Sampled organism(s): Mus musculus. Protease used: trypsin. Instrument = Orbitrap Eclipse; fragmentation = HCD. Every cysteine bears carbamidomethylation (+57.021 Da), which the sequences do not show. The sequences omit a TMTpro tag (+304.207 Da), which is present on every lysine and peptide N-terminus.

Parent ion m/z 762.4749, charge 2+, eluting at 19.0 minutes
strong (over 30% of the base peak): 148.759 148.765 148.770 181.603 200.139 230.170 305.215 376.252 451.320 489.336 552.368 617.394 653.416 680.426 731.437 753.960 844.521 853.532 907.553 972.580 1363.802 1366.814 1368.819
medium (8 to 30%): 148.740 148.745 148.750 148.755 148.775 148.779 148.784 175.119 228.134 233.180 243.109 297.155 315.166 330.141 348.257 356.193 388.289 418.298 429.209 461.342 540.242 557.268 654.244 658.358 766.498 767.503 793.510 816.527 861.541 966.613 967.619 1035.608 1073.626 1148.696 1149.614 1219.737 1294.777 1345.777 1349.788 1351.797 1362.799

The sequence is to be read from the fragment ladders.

Precursor m/z 762.4749, charge 2+, neutral mass 1522.935 Da.

y ladder, read from the C-terminal end, beginning with water plus a proton (19.018):
y1 451.320: +432.302 = K(+304.21)
y2 552.368: +101.048 = T
y3 680.426: +128.058 = Q
y4 793.510: +113.084 = L/I
y5 907.553: +114.043 = N
y6 1035.608: +128.055 = Q
y7 1148.696: +113.088 = L/I
End of the y ladder to MH+: 375.25 = A with the terminal +304.21

Stepping through the b ions from the N-terminus, beginning from a proton (1.007):
b1 376.252: +375.245 = A with the terminal +304.21
b2 489.336: +113.084 = L/I
b3 617.394: +128.058 = Q
b4 731.437: +114.043 = N
b5 844.521: +113.084 = L/I
b6 972.580: +128.059 = Q
b7 1073.626: +101.046 = T
Step from the final b ion to the whole peptide (MH+ - H2O): 432.31 = K(+304.21)

Assigned peptide ALQNLQTK, theoretical mass 1522.933 Da. These steps cannot tell L from I.

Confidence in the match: 0.99
Ions assigned:
m/z 451.320: y1
m/z 376.252: b1
m/z 552.368: y2
m/z 731.437: b4
m/z 844.521: b5
m/z 972.580: b6
m/z 305.215: tag ion
m/z 753.960: precursor-NH3++
m/z 680.426: y3
m/z 489.336: b2
m/z 617.394: b3
m/z 907.553: y5
m/z 793.510: y4
m/z 1148.696: y7
m/z 1073.626: b7
m/z 348.257: a1
m/z 1035.608: y6
m/z 816.527: a5
m/z 461.342: a2
m/z 356.193: int. LQN